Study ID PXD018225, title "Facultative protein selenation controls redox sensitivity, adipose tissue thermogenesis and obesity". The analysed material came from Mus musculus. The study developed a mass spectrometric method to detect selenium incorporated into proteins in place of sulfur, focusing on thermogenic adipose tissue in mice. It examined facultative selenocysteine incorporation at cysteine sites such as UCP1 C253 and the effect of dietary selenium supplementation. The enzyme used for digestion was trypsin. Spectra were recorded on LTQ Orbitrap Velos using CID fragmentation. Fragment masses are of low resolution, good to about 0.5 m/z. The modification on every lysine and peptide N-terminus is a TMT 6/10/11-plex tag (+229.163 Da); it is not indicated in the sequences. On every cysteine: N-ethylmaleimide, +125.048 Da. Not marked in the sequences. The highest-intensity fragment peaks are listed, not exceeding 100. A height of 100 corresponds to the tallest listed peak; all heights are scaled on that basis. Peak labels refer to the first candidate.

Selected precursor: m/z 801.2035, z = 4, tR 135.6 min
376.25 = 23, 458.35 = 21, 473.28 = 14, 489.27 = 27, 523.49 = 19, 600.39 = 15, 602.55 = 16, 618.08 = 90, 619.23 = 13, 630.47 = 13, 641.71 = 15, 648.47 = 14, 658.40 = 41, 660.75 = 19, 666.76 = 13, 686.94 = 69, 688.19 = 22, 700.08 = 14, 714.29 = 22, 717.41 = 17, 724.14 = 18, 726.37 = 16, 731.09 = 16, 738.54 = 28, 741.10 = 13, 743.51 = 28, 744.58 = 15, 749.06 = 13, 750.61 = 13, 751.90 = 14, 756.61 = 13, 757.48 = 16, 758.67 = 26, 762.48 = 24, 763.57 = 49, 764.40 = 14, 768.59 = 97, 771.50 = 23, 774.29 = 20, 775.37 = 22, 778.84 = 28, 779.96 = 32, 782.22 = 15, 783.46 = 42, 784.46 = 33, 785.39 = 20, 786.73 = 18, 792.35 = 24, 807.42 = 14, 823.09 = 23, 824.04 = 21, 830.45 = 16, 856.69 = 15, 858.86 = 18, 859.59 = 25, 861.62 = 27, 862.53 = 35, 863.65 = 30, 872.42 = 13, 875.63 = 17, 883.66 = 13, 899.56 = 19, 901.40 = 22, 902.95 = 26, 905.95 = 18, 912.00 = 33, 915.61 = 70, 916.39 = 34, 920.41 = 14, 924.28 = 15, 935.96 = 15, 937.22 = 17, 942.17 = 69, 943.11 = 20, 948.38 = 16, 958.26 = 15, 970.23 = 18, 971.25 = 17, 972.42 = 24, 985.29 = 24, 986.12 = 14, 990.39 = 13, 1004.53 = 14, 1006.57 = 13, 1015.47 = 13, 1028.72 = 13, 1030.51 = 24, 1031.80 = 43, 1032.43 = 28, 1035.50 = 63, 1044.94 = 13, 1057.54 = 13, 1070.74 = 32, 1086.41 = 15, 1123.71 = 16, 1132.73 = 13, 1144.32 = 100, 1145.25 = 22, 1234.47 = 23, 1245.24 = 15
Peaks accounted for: 489.27: y2, 602.55: y3, 915.61: y6, 942.17: b16++, 972.42: y16++, 1031.80: b8, 1035.50: b18++, 1070.74: b19++, 1086.41: y18++, 1144.32: b20++
Suggested sequence: NTMSLLAANNLLAGLRGEAM(+15.99)PSELKL
Confidence: confident, 99%
Modifications: oxidation on M20
Formula: C133[13C]8H243N35[15N]2O42S2
Calculated mass: 3200.7667 Da
Mass error: +5.7 ppm
Cleavages seen: 8 of 25
Protein match: Glyoxylate reductase/hydroxypyruvate reductase (Grhpr, Q91Z53)
Organism: Mus musculus
Precursor neutral mass: 3200.785 Da
Order taken from the database: N1-A8, L11-R16, G17-E18, P21-E23, K25-L26